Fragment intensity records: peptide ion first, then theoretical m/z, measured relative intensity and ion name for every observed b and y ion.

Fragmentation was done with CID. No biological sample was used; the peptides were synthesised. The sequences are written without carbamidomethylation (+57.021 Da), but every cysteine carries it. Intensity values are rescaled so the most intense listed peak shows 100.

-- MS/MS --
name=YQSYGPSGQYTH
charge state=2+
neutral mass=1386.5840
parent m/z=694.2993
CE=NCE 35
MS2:
1096.469;100 y10
846.374;62 y8
789.353;33 y7
292.129;32 b2
1009.437;28 y9
599.246;13 b5
612.768;13 y11++
605.268;10 y5
379.161;9 b3
968.411;7 b9
420.188;6 y3
548.246;6 y4
542.225;4 b4
1232.522;3 b11
423.691;2 y8++
505.222;2 y9++
783.331;2 b7
840.352;2 b8
1131.474;2 b10
395.180;1 y7++

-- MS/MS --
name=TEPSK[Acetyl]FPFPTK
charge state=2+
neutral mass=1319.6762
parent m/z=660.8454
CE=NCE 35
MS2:
545.800;100 y9++
1090.593;13 y9
976.477;5 b8
345.213;4 y3
736.403;4 y6
589.334;3 y5
732.356;3 b6
231.098;2 b2
537.269;2 b9++
585.288;2 b5
906.508;1 y7
1174.578;1 b10

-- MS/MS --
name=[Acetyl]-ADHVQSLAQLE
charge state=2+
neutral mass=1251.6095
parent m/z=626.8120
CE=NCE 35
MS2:
553.285;100 b10++
793.384;65 b7
992.480;61 b9
864.421;54 b8
460.240;39 y4
570.288;37 y10++
496.743;33 b9++
593.268;29 b5
261.145;24 y2
389.203;22 y3
660.356;18 y6
432.714;15 b8++
1105.564;9 b10
512.775;8 y9++
573.324;6 y5
680.300;6 b6
397.196;4 b7++
465.209;4 b4
788.415;4 y7
229.082;3 b2
366.141;3 b3
340.654;2 b6++
297.138;1 b5++
887.483;1 y8
1024.542;1 y9

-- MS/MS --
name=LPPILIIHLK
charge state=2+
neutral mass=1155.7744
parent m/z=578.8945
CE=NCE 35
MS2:
522.352;100 y9++
946.645;78 y8
473.826;30 y8++
211.144;11 b2
736.508;11 y6
623.424;9 y5
534.365;7 b5
510.340;6 y4
647.449;5 b6
397.256;4 y3
421.281;4 b4
897.592;4 b8
760.533;3 b7
849.592;3 y7
260.197;2 y2
308.197;2 b3
1010.676;2 b9